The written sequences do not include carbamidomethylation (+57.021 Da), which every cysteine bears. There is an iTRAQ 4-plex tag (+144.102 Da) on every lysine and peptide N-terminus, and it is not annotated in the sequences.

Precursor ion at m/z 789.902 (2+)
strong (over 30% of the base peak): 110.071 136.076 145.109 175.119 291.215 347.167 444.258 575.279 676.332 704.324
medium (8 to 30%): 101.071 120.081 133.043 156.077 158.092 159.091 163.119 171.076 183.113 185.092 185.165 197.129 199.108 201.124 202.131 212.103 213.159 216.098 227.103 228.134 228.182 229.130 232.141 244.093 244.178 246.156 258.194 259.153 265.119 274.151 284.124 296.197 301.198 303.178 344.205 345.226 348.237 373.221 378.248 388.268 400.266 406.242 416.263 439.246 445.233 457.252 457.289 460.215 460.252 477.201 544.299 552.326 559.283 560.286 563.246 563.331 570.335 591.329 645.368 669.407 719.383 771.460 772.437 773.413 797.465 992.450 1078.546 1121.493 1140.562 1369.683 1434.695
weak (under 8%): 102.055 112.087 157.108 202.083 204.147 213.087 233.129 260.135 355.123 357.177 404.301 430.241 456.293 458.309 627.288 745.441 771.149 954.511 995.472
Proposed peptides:
- SLLECSAEEIAGR, probability 85%
- none of these, probability 15%
Modified residues: only the fixed ones | Molecular formula: C62[13C]3H111N18[15N]O24S | Share of listed intensity explained: 17% | Protein: E3 ubiquitin-protein ligase UBR2 (Ubr2, Q6WKZ8)
Fragment ions:
102.055	immonium E
112.087	immonium R-NH3
133.043	immonium C(cam)
145.109	whole tag
157.108	y1-H2O
158.092	y1-NH3
175.119	y1
204.147	a1
232.141	b1
303.178	y3
345.226	b2
416.263	y4
458.309	b3
992.450	y9
1121.493	y10

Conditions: Species sampled: Mus musculus. Sample details: material: sperm; itraq mix: Cmtm4 knockout and wild type. Protease used: trypsin. The data come from Q Exactive.